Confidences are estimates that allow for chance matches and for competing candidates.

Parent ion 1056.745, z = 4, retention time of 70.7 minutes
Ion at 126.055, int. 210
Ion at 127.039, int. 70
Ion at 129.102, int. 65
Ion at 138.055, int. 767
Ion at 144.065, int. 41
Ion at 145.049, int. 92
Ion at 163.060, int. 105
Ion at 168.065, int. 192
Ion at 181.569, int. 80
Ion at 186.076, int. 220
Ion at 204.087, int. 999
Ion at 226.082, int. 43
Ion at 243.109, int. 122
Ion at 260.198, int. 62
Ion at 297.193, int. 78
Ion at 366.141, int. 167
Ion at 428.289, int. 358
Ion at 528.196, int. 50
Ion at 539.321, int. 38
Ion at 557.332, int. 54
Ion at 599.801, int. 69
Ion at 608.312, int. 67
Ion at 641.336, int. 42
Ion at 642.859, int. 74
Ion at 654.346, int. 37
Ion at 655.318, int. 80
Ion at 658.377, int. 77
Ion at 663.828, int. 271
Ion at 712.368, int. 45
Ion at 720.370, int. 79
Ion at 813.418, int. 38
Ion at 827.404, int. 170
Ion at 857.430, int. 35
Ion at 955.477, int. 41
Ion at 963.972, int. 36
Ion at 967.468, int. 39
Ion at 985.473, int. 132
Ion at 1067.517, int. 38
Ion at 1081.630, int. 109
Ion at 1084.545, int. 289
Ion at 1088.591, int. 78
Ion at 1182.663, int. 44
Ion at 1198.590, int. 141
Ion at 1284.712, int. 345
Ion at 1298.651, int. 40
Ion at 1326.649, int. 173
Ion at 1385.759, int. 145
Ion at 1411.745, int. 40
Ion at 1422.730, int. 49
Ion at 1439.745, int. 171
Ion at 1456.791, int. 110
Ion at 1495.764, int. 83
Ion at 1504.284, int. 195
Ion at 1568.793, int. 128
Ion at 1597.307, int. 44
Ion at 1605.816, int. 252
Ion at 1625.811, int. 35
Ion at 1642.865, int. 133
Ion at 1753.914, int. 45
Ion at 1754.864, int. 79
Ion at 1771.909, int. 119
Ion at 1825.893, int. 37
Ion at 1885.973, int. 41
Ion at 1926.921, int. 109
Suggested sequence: NQELRADGTVNQIEGEATPVN[+1216.4229]LTEPAKL
Assignment confidence: 0.90
Formula: C173H287N39O82; Intensity explained: 75%; Species: Homo sapiens
Fragment ions: HexNAc fragment oxonium at 138.055; HexNAc fragment oxonium at 144.065; HexNAc-2H2O oxonium at 168.065; HexNAc-H2O oxonium at 186.076; HexNAc oxonium at 204.087; b2-NH3 at 226.082; b2 at 243.109; y2 at 260.198; internal PAK at 297.193; HexHexNAc oxonium at 366.141; y4 at 428.289; Hex2HexNAc oxonium at 528.196; y5-H2O at 539.321; y5 at 557.332; b11++ at 599.801; b5 at 641.336; internal PVNLTE at 654.346; b12-NH3++ at 655.318; y6 at 658.377; b12++ at 663.828; b6 at 712.368; b13++ at 720.370; b7 at 827.404; b18++ at 963.972; b9-H2O at 967.468; b9 at 985.473; b10-NH3 at 1067.517; y10 at 1081.630; b10 at 1084.545; y11 at 1182.663; b11 at 1198.590; a12 at 1298.651; b12 at 1326.649; a13 at 1411.745; y14-NH3 at 1422.730; b13 at 1439.745; Y0++ at 1504.284; b14 at 1568.793; Y1++ at 1605.816; b15 at 1625.811; b16 at 1754.864; b17 at 1825.893; b18 at 1926.921

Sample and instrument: Sample species: Homo sapiens. Protein digestion was performed with chymotrypsin. For these measurements the instrument was Orbitrap Eclipse and fragmentation was done by HCD.